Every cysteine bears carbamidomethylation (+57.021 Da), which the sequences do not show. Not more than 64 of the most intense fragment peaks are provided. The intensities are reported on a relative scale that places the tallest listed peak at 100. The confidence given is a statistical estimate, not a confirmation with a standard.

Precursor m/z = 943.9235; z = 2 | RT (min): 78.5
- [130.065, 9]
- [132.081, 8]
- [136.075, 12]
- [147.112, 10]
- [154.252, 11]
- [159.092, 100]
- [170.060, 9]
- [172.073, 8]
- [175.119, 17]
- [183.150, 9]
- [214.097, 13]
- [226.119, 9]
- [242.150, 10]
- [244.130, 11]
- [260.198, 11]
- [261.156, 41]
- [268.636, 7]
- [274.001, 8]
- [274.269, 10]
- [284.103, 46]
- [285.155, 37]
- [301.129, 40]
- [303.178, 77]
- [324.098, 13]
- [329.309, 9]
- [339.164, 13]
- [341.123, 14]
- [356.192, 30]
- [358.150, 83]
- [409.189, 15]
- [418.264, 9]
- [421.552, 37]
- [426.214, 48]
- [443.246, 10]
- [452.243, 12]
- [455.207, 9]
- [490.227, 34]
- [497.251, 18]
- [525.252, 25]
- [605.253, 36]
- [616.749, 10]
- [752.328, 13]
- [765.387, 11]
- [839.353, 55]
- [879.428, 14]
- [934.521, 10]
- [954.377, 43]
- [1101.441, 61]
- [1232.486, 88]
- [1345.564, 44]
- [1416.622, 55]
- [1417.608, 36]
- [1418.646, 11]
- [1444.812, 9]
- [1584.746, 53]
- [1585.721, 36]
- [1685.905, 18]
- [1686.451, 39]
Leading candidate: WNGLAIMFDSFDNDNK
Est. probability: 99%
Mods: none | Intensity explained: 58% | Neutral mass: 1885.832 Da | Residues the ladder does not order: W1-N2, N13-D14
Marked peaks: {"147.11": "y1", "159.09": "imm. W", "172.07": "internal NG", "242.15": "internal GLA", "244.13": "y2-NH3", "261.16": "y2", "284.10": "b2-NH3", "285.16": "internal NGL", "301.13": "b2", "341.12": "b3-NH3", "356.19": "internal NGLA", "358.15": "b3", "490.23": "y4", "525.25": "b5-NH3", "605.25": "y5", "616.75": "y10++", "752.33": "y6", "839.35": "y7", "954.38": "y8", "1101.44": "y9", "1232.49": "y10", "1345.56": "y11", "1416.62": "y12"}

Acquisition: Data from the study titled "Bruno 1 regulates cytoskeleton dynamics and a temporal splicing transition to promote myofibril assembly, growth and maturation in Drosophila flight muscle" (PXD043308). Sample source (organism): Drosophila melanogaster. Conditions of this sample: material: flight muscle. Proteolytic enzyme: trypsin. Instrument = Q Exactive HF; fragmentation = HCD.